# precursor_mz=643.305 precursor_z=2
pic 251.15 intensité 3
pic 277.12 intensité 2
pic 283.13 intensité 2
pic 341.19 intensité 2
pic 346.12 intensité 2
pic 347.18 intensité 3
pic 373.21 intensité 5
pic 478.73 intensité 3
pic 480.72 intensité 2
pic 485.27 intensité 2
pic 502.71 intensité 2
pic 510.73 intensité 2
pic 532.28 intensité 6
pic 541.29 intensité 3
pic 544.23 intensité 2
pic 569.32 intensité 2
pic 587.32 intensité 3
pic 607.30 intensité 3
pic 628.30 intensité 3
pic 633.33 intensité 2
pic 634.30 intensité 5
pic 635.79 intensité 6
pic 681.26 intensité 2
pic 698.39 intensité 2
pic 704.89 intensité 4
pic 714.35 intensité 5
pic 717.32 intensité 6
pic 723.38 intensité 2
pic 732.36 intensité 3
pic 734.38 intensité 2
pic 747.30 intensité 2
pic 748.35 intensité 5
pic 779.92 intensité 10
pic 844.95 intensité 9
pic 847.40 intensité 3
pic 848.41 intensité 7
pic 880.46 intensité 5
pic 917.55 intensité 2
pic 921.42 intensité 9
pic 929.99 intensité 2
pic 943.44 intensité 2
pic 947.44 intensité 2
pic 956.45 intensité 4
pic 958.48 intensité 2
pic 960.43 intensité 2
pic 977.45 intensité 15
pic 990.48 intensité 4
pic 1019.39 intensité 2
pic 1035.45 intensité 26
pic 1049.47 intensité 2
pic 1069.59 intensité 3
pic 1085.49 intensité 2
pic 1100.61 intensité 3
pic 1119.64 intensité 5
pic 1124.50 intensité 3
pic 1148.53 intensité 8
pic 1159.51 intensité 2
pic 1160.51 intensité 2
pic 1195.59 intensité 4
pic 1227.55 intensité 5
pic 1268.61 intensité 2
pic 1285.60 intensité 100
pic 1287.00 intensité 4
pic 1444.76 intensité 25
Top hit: HLNGFSEYYR
P(correct): 90%
Elemental formula: C59H80N16O17
Monoisotopic mass: 1284.5887 Da
Intensity explained: 43%
Protein match: Hypothetical lipoprotein (Fjoh_0625, A5FMA3)
Neutral mass: 1284.595 Da
Order not fixed by the main ion series: G4-F5, S6-R10
Identified fragments:
| m/z | ion |
|---|---|
| 251.15 | b2 |
| 347.18 | b3-H2O |
| 634.30 | precursor-H2O++ |
| 717.32 | y5 |
| 921.42 | y7 |
| 1035.45 | y8 |
| 1148.53 | y9 |
| 1285.60 | precursor |

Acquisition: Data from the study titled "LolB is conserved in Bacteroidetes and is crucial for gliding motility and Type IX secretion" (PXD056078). Biological source: Flavobacterium johnsoniae. Proteins were cut into peptides with trypsin. Data acquired on timsTOF Pro.